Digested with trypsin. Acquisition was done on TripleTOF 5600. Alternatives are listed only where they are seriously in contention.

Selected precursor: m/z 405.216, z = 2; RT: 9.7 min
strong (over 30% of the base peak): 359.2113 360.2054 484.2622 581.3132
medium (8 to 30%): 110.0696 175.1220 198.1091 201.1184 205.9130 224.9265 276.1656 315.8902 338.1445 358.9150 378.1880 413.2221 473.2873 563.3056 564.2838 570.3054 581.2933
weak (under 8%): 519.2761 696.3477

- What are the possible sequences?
  IDPAHTR
Confidence: 0.99
Other possibilities: none

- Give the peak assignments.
  110.0696: immonium H
175.1220: y1
276.1656: y2
413.2221: y3
484.2622: y4
563.3056: y5-H2O
564.2838: y5-NH3
581.3132: y5
696.3477: y6

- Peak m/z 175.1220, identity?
  The identity of the m/z 175.1220 peak is y1: the last residue (R), charge 1+.

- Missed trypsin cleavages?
  There are none.

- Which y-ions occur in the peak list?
  y1, y2, y3, y4, y5 and y6.